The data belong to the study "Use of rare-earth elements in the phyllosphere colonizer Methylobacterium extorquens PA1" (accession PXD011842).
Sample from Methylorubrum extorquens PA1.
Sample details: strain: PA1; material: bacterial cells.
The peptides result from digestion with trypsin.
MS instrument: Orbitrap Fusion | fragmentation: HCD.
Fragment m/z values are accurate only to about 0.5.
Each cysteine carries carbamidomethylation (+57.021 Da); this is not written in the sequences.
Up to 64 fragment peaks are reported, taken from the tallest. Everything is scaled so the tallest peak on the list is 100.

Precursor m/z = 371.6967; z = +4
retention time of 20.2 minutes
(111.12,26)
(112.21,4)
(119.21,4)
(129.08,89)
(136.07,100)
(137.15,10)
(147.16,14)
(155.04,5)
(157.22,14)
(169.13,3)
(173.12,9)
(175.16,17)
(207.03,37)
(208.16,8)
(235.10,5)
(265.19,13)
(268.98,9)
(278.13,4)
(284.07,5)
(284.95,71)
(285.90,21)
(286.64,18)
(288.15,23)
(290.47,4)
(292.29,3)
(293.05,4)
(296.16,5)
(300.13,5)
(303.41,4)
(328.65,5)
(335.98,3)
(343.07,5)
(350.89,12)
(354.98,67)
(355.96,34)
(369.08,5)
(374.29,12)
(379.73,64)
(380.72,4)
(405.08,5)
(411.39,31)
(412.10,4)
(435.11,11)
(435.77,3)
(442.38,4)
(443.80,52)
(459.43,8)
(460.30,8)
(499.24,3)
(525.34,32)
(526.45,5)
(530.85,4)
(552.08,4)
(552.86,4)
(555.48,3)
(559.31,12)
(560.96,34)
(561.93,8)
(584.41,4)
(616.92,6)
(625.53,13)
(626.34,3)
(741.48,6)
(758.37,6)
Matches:
* AYEAYKGEIAGRR | near certain
Calculated mass: 1482.7579 Da
Precursor error: -0.2 ppm
Explained intensity: 41%
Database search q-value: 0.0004
From protein: Large ribosomal subunit assembly factor BipA (typA, A0A1S1P7R4)
Species: Methylorubrum extorquens
Precursor neutral mass: 1482.758 Da
Peak annotations: Y immonium = 136.07 | y1 = 175.16 | a2 = 207.03 | b2 = 235.10 | y5^2 = 286.64 | y9^3 or y6^2 = 350.89 | y10^3 = 374.29 | y7^2 = 379.73 | b4 = 435.11 | y8^2 = 443.80 | y4 = 459.43 | y9^2 = 525.34 | y10^2 = 560.96 | y11^2 = 625.53 | y7 = 758.37